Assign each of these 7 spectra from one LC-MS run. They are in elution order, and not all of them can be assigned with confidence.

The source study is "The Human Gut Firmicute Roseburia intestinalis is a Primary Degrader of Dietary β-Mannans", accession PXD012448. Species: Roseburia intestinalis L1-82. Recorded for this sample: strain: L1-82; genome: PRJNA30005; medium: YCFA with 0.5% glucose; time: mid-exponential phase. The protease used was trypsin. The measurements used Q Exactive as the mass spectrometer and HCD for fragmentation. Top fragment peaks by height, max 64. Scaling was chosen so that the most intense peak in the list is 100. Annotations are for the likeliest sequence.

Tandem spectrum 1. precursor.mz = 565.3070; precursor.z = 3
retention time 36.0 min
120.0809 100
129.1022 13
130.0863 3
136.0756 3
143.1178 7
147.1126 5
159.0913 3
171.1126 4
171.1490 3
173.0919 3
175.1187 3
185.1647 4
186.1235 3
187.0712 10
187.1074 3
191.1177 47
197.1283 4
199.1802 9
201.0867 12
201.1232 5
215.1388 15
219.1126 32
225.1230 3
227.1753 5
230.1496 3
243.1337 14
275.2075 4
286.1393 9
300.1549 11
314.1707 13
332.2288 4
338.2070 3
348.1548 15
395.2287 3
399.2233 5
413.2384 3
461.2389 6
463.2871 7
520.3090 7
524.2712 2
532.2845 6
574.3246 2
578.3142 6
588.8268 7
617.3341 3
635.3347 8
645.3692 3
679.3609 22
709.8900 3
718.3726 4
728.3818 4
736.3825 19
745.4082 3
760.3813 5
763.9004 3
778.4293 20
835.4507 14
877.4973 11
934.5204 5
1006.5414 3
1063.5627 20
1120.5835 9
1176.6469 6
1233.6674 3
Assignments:
m/z 147.1126: y1
m/z 332.2288: y2
m/z 520.3090: y4
m/z 635.3347: y5
m/z 736.3825: y6
m/z 835.4507: y7
m/z 934.5204: y8
m/z 1063.5627: y9
m/z 532.2845: y9(2+)
m/z 1120.5835: y10
m/z 1233.6674: y11
m/z 617.3341: y11(2+)
m/z 219.1126: b2
m/z 348.1548: b3
m/z 461.2389: b4
m/z 574.3246: b5
m/z 760.3813: b7
m/z 129.1022: y1-H2O
m/z 130.0863: y1-NH3
m/z 718.3726: y6-H2O
m/z 191.1177: a2
m/z 143.1178: internal LG-CO
m/z 171.1126: internal LG
m/z 173.0919: internal AE-CO
m/z 187.0712: internal GE
m/z 199.1802: internal LL-CO
m/z 201.0867: internal AE
m/z 201.1232: internal VT
m/z 215.1388: internal EL-CO
m/z 225.1230: internal EL-H2O
m/z 227.1753: internal LL
m/z 243.1337: internal EL
m/z 286.1393: internal GEV
m/z 300.1549: internal LGE
m/z 314.1707: internal AEL
m/z 399.2233: internal LGEV
m/z 413.2384: internal ELLG
m/z 120.0809: imm. F
Suggested sequence: FAELLGEVVTDSTK[Carbamidomethyl]K
Probability: 65%
Other contenders: FAELLGEVVTD[Carbamidomethyl]STKK (confidence 5%)

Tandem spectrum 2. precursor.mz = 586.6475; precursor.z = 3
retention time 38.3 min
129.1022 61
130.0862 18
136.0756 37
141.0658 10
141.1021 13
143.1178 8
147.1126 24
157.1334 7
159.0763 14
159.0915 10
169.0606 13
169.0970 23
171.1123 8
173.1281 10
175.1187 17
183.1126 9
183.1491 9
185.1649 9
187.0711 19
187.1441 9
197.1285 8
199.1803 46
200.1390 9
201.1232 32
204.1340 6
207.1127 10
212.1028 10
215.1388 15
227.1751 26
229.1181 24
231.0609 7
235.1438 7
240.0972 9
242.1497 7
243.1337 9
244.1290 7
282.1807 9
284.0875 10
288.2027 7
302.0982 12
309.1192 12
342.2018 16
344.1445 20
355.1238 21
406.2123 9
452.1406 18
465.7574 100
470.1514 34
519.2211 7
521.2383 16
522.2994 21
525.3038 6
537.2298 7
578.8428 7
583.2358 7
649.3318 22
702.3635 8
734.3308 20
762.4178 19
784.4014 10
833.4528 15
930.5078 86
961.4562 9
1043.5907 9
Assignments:
m/z 147.1126: y1
m/z 406.2123: y3
m/z 521.2383: y4
m/z 649.3318: y5
m/z 762.4178: y6
m/z 833.4528: y7
m/z 930.5078: y8
m/z 465.7574: y8(2+)
m/z 1043.5907: y9
m/z 522.2994: y9(2+)
m/z 578.8428: y10(2+)
m/z 187.0711: b2
m/z 129.1022: y1-H2O
m/z 130.0862: y1-NH3
m/z 169.0606: b2-H2O
m/z 240.0972: b3-H2O
m/z 355.1238: b4-H2O
m/z 470.1514: b5-H2O
m/z 583.2358: b6-H2O
m/z 159.0763: a2
m/z 141.1021: internal PA-CO
m/z 169.0970: internal PA
m/z 199.1803: internal IL-CO
m/z 201.1232: internal DI-CO
m/z 227.1751: internal IL
m/z 229.1181: internal DI
m/z 231.0609: internal DD
m/z 244.1290: internal KD
m/z 282.1807: internal LPA
m/z 302.0982: internal ADD
m/z 342.2018: internal DIL
m/z 344.1445: internal DDI
m/z 525.3038: internal PAIKD
Suggested sequence: EGADDILLPAIKDC[Carbamidomethyl]VK as its M+1 isotope
Probability: 99%
Calculated monoisotopic mass: 1755.9077 Da
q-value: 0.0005

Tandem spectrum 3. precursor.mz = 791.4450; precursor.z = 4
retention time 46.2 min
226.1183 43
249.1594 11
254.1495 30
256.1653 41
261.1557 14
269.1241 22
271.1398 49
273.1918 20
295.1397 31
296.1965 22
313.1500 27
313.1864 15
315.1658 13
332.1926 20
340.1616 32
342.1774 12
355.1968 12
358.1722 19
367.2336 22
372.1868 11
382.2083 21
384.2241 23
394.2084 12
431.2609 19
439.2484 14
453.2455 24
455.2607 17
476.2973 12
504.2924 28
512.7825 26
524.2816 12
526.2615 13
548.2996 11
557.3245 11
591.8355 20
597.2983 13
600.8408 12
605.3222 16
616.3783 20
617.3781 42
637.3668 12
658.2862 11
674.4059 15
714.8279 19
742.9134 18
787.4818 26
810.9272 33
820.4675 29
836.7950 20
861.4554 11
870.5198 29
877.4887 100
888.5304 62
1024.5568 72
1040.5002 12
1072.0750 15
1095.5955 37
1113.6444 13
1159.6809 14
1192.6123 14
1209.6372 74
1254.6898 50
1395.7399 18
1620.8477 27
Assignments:
m/z 332.1926: y3
m/z 431.2609: y4
m/z 616.3783: y5
m/z 820.4675: y7
m/z 877.4887: y8
m/z 439.2484: y8(2+)
m/z 1024.5568: y9
m/z 512.7825: y9(2+)
m/z 1095.5955: y10
m/z 548.2996: y10(2+)
m/z 1209.6372: y11
m/z 605.3222: y11(2+)
m/z 1395.7399: y13
m/z 1620.8477: y15
m/z 810.9272: y15(2+)
m/z 861.4554: y16(2+)
m/z 1254.6898: y24(2+)
m/z 836.7950: y24(3+)
m/z 256.1653: b3
m/z 384.2241: b4
m/z 455.2607: b5
m/z 315.1658: y3-NH3
m/z 1192.6123: y11-NH3
m/z 524.2816: b6-H2O
m/z 637.3668: b7-H2O
m/z 226.1183: internal PQ
m/z 271.1398: internal AQA
m/z 295.1397: internal PQS-H2O
m/z 296.1965: internal PVV
m/z 313.1500: internal PQS
m/z 313.1864: internal IAQ
m/z 358.1722: internal AQAS
m/z 367.2336: internal PVVA
m/z 372.1868: internal SVNA
m/z 504.2924: internal PVVAH
m/z 526.2615: internal PQSVN
m/z 597.2983: internal PQSVNA
m/z 617.3781: internal PVVAHL
Suggested sequence: AIAQASIPVVAHLGLTPQSVNAFGGFK[Carbamidomethyl]VQGK
Probability: 90%
Calculated monoisotopic mass: 3161.7350 Da
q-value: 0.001

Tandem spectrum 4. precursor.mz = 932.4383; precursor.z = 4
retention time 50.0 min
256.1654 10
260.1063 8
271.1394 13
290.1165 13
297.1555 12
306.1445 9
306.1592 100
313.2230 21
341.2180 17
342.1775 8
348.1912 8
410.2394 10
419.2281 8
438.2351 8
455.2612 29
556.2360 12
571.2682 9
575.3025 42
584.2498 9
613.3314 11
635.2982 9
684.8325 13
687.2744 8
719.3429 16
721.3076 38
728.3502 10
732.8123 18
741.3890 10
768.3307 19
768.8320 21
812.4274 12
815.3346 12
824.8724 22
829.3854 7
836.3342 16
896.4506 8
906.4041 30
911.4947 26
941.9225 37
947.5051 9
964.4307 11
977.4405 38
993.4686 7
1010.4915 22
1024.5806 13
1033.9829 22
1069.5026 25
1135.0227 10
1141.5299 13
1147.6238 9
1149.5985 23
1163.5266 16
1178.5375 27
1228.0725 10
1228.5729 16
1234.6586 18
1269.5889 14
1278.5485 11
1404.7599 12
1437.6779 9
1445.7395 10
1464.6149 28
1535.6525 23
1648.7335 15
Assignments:
m/z 306.1592: y2
m/z 584.2498: y4
m/z 721.3076: y5
m/z 836.3342: y6
m/z 964.4307: y7
m/z 1163.5266: y9
m/z 1278.5485: y10
m/z 1464.6149: y12
m/z 732.8123: y12(2+)
m/z 1535.6525: y13
m/z 768.3307: y13(2+)
m/z 1648.7335: y14
m/z 824.8724: y14(2+)
m/z 906.4041: y15(2+)
m/z 941.9225: y16(2+)
m/z 977.4405: y17(2+)
m/z 1033.9829: y18(2+)
m/z 1069.5026: y19(2+)
m/z 1135.0227: y20(2+)
m/z 1178.5375: y21(2+)
m/z 1228.0725: y22(2+)
m/z 341.2180: b4
m/z 455.2612: b5
m/z 896.4506: b9
m/z 1010.4915: b10
m/z 1141.5299: b11
m/z 1269.5889: b12
m/z 438.2351: b5-NH3
m/z 993.4686: b10-NH3
m/z 1437.6779: b14-H2O
m/z 313.2230: a4
m/z 256.1654: internal ALA
m/z 260.1063: internal MQ
m/z 271.1394: internal GVN
m/z 290.1165: internal SMA
m/z 306.1445: internal AAY
m/z 348.1912: internal AYL
m/z 419.2281: internal LAAY
m/z 556.2360: internal PNTEN
m/z 687.2744: internal PNTENM
m/z 768.8320: y13(2+) 13C
m/z 1228.5729: y22(2+) 13C
Suggested sequence: AIGVNPNTENMQVSMALAAYLAGEDAQKDHYDMR as its M+3 isotope
Probability: 99%
Calculated monoisotopic mass: 3722.7127 Da
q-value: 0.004

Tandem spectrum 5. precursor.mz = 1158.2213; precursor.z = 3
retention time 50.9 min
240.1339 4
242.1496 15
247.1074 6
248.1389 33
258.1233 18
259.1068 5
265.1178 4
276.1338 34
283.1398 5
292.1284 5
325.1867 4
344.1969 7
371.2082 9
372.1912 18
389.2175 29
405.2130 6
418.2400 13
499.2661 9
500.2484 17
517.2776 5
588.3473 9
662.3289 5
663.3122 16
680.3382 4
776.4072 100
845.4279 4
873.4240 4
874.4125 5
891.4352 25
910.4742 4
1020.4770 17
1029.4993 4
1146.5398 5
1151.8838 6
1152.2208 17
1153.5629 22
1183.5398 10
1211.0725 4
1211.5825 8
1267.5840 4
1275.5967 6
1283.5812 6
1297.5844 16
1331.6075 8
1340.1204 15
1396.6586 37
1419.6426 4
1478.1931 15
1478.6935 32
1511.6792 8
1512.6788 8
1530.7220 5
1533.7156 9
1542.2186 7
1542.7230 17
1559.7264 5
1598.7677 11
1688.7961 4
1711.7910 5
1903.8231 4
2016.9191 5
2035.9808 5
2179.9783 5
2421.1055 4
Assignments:
m/z 418.2400: y4
m/z 588.3473: y6
m/z 776.4072: y8
m/z 891.4352: y9
m/z 1020.4770: y10
m/z 1183.5398: y11
m/z 1297.5844: y12
m/z 1396.6586: y13
m/z 1511.6792: y14
m/z 1711.7910: y16
m/z 2035.9808: y19
m/z 1153.5629: y21(2+)
m/z 1211.0725: y22(2+)
m/z 1275.5967: y23(2+)
m/z 1340.1204: y24(2+)
m/z 1478.1931: y26(2+)
m/z 1542.2186: y27(2+)
m/z 1598.7677: y28(2+)
m/z 276.1338: b2
m/z 389.2175: b3
m/z 517.2776: b4
m/z 680.3382: b5
m/z 873.4240: y9-H2O
m/z 874.4125: y9-NH3
m/z 1331.6075: y24-NH3(2+)
m/z 258.1233: b2-H2O
m/z 259.1068: b2-NH3
m/z 371.2082: b3-H2O
m/z 372.1912: b3-NH3
m/z 499.2661: b4-H2O
m/z 500.2484: b4-NH3
m/z 662.3289: b5-H2O
m/z 663.3122: b5-NH3
m/z 1419.6426: b11-NH3
m/z 1029.4993: b17-H2O(2+)
m/z 248.1389: a2
m/z 1151.8838: p-H2O(3+)
m/z 1152.2208: p-NH3(3+)
m/z 242.1496: internal IQ
m/z 292.1284: internal QY
m/z 325.1867: internal PQV
m/z 405.2130: internal IQY
m/z 1211.5825: y22(2+) 13C
m/z 1478.6935: y26(2+) 13C
m/z 1512.6788: y14 13C
m/z 1542.7230: y27(2+) 13C
Suggested sequence: QFIQYLEEDNRPQVSLDVNYEN[Deamidated]GMGISVGR as its M+1 isotope
Probability: 90%
Calculated monoisotopic mass: 3470.6412 Da

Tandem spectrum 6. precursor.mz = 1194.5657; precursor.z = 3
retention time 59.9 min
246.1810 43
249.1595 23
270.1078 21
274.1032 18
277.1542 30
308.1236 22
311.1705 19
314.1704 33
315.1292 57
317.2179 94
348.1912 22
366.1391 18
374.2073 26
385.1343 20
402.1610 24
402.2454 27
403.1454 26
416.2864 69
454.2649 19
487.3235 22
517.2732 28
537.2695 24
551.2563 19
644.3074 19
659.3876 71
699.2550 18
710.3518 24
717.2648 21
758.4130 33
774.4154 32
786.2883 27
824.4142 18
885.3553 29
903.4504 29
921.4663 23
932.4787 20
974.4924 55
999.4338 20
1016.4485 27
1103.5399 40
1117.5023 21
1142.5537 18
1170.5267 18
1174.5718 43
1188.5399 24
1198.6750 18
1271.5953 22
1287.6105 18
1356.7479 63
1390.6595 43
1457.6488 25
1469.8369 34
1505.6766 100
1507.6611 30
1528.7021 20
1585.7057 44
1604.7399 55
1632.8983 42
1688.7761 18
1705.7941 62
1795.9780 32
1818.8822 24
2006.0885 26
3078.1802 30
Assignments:
m/z 246.1810: y2
m/z 317.2179: y3
m/z 416.2864: y4
m/z 659.3876: y6
m/z 774.4154: y7
m/z 903.4504: y8
m/z 974.4924: y9
m/z 1103.5399: y10
m/z 1174.5718: y11
m/z 1390.6595: y13
m/z 1505.6766: y14
m/z 1604.7399: y15
m/z 1705.7941: y16
m/z 1818.8822: y17
m/z 315.1292: b3
m/z 402.1610: b4
m/z 717.2648: b7
m/z 1016.4485: b10
m/z 1117.5023: b11
m/z 1188.5399: b12
m/z 1287.6105: b13
m/z 1271.5953: y12-H2O
m/z 1688.7761: y16-NH3
m/z 385.1343: b4-NH3
m/z 699.2550: b7-H2O
m/z 786.2883: b8-H2O
m/z 885.3553: b9-H2O
m/z 999.4338: b10-NH3
m/z 1170.5267: b12-H2O
m/z 274.1032: internal DAS
m/z 403.1454: internal ASED
Suggested sequence: NEASEDASVITAVSEGTTLTVDTDAEAEDGWVAVK as its M+1 isotope
Probability: 99%
Calculated monoisotopic mass: 3579.6588 Da
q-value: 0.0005

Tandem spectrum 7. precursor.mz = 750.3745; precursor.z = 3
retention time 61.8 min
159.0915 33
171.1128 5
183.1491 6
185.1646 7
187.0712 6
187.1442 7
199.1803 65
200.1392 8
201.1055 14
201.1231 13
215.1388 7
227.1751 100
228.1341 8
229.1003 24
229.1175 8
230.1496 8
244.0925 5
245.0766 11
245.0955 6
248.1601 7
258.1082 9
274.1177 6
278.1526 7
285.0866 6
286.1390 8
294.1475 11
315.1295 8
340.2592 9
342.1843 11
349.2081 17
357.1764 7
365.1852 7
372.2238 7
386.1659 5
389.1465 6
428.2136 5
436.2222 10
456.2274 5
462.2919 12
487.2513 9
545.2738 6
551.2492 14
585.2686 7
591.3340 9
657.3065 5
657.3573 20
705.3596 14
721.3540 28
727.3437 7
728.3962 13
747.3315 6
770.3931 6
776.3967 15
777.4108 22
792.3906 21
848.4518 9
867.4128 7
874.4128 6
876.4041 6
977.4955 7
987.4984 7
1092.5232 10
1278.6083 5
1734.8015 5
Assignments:
m/z 248.1601: y2
m/z 349.2081: y3
m/z 462.2919: y4
m/z 591.3340: y5
m/z 777.4108: y6
m/z 848.4518: y7
m/z 977.4955: y8
m/z 1092.5232: y9
m/z 1278.6083: y10
m/z 227.1751: b2
m/z 340.2592: b3
m/z 770.3931: b7
m/z 230.1496: y2-H2O
m/z 199.1803: a2
m/z 171.1128: internal GL
m/z 187.0712: internal EG
m/z 187.1442: internal IT-CO
m/z 201.1231: internal LS
m/z 215.1388: internal IT
m/z 229.1175: internal LD
m/z 245.0766: internal DE
m/z 274.1177: internal SW
m/z 389.1465: internal SWD
m/z 159.0915: imm. W
Suggested sequence: ILLDEEGLSWDEAWEITTK as its M+1 isotope
Probability: 99%
Calculated monoisotopic mass: 2247.0947 Da
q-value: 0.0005